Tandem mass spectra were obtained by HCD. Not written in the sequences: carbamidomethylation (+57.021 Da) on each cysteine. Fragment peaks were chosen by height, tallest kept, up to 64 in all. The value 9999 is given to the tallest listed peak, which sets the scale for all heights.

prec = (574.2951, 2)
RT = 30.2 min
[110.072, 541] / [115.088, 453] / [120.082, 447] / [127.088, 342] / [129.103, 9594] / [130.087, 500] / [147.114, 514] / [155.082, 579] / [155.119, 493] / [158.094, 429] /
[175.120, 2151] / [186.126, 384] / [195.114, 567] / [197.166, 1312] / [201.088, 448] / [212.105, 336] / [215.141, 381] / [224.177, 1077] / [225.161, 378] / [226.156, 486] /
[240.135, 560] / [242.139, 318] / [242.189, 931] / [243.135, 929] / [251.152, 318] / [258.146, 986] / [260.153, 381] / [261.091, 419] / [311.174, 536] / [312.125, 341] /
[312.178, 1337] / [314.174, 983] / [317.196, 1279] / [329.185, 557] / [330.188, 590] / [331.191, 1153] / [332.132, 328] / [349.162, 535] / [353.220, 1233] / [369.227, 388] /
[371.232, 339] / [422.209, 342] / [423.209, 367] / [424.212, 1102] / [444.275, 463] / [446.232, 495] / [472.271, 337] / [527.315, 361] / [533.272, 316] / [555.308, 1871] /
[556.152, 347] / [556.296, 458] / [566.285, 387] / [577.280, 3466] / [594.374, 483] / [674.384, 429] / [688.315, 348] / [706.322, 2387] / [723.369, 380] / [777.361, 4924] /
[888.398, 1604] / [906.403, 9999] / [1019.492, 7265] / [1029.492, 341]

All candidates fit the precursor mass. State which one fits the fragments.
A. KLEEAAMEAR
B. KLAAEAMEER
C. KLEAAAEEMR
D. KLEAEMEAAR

D - KLEAEMEAAR. Matching b and y ions: 7 for A, 4 for B, 7 for C and 9 for D.

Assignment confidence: 0.99
Peak assignments: 158.094 (y1-NH3) | 175.120 (y1) | 201.088 (int. EA) | 215.141 (int. LE-CO) | 224.177 (b2-H2O) | 225.161 (b2-NH3) | 242.189 (b2) | 243.135 (int. LE) | 261.091 (int. EM) | 314.174 (int. LEA) | 317.196 (y3) | 332.132 (int. AEM) | 353.220 (b3-H2O) | 371.232 (b3) | 577.280 (y5) | 688.315 (y6-H2O) | 706.322 (y6) | 777.361 (y7) | 888.398 (y8-H2O) | 906.403 (y8) | 1019.492 (y9)